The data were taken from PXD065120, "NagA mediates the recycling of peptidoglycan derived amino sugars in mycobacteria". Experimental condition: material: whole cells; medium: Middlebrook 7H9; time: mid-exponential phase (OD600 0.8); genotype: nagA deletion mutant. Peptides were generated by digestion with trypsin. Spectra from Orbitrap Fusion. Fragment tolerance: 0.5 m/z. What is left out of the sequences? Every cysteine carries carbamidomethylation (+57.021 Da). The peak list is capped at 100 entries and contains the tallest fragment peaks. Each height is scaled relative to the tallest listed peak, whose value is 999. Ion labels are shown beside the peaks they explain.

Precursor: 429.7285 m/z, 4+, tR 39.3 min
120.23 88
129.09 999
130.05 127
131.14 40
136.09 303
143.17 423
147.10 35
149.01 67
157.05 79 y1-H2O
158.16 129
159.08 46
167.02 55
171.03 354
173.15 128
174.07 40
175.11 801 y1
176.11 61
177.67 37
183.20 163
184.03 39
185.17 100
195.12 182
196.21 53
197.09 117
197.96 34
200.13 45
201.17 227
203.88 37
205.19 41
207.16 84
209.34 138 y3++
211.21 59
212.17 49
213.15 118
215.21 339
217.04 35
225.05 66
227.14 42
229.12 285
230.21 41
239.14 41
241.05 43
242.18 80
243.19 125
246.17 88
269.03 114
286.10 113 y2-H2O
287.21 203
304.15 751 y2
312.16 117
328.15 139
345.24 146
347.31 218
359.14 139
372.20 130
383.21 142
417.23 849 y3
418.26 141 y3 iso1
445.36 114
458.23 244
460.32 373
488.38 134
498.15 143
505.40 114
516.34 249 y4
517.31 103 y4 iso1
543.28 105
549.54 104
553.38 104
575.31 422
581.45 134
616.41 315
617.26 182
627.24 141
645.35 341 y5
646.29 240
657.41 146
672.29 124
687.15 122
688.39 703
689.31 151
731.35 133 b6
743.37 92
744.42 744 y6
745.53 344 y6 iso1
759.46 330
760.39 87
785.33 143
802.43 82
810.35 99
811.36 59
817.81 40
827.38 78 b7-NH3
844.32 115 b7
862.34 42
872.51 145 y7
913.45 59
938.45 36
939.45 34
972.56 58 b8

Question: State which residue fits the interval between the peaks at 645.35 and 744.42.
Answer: The difference is 99.07, which corresponds to valine (V), residue mass 99.07.

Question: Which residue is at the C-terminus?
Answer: Arginine, symbol R.

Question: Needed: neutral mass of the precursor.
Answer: 1714.885 Da = 4 × (m/z − 1.00728).

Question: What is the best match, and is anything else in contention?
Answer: NDRTDEIKVEVLER
P(correct): 99%

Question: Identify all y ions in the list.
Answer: y1, y2, y3, y4, y5, y6 and y7.

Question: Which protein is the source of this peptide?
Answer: Polyribonucleotide nucleotidyltransferase (pnp, A0QVQ5), residues 300 to 313.

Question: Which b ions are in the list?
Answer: b6, b7 and b8.

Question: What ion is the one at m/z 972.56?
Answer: The signal at m/z 972.56 corresponds to b8, namely the first 8 residues (NDRTDEIK), charge 1+.